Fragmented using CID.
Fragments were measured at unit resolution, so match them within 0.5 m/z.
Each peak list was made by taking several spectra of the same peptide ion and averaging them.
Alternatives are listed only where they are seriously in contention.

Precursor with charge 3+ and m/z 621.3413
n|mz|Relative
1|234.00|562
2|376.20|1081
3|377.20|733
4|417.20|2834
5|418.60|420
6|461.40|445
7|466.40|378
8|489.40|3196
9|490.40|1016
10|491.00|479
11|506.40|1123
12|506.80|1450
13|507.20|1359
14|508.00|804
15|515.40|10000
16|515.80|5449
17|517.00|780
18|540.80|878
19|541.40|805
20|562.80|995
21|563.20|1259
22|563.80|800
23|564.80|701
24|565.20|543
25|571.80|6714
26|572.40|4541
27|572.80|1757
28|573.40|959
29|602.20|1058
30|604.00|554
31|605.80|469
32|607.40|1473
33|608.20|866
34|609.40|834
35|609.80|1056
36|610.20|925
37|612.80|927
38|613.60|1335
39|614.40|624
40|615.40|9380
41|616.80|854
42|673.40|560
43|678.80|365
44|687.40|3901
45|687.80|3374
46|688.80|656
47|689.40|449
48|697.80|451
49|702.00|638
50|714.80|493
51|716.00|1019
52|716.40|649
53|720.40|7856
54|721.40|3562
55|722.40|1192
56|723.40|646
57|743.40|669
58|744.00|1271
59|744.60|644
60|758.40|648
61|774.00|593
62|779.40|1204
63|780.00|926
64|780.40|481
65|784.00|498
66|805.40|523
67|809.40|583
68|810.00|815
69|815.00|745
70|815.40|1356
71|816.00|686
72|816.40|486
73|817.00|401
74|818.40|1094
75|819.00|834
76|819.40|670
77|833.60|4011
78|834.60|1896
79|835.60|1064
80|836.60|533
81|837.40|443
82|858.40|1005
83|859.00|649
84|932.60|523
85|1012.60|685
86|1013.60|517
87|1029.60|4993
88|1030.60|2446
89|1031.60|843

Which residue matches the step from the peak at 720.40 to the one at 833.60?
A residue mass of 113.08, that of leucine or isoleucine (L/I), matches the observed gap of 113.20.

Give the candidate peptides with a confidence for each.
ILAYC(+57.02)VLPSENIIAASK, 99%

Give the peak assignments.
376.20 = y(4), 489.40 = y(5), 602.20 = y(6), 716.40 = y(7), 932.60 = y(9), 1029.60 = y(10), 515.40 = y(10)++, 571.80 = y(11)++, 818.40 = y(15)++, 461.40 = b(4), 720.40 = b(6), 833.60 = b(7), 687.40 = b(12)++, 744.00 = b(13)++, 779.40 = b(14)++, 815.00 = b(15)++, 858.40 = b(16)++, 615.40 = prec-H2O+++, 490.40 = y(5) isotope, 721.40 = b(6) isotope, 834.60 = b(7) isotope, 1030.60 = y(10) isotope

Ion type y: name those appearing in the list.
y4, y5, y6, y7, y9, y10, y11 and y15.

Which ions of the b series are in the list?
b4, b6, b7, b12, b13, b14, b15 and b16.

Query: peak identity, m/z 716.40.
m/z 716.40 is assigned as y(7), that is, the last 7 residues (NIIAASK), charge 1+.